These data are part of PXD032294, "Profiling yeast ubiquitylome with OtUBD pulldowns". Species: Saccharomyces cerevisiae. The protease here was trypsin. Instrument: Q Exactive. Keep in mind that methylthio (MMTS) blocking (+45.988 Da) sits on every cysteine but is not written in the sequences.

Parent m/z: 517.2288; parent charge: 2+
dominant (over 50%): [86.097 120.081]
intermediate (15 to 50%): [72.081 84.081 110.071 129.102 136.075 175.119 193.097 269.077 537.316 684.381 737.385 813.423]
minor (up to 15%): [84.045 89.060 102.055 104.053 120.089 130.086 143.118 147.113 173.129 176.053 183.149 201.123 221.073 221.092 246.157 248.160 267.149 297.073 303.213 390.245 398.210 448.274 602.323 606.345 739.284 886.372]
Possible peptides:
- FCMSASLTK | 0.99
PTMs: only the fixed ones | Molecular formula: C43H72N10O13S3 | Mass error: -1.2 ppm | From protein: Serine palmitoyltransferase 2 (LCB2, P40970) | Position in protein: 497-505 | Taxon: Saccharomyces cerevisiae | Order taken from the database: F1-C2, S4-A5, S6-L7
Peak identities: 120.08 = Imm-F | 86.10 = Imm-L/I | 129.10 = y1-H2O | 269.08 = a2 | 84.08 = Imm-K-NH3 | 737.39 = y7 | 606.35 = y6 | 147.11 = y1 | 104.05 = Imm-M | 130.09 = y1-NH3 | 248.16 = y2 | 173.13 = internal-SL-CO | 297.07 = b2 | 201.12 = internal-SL | 448.27 = y4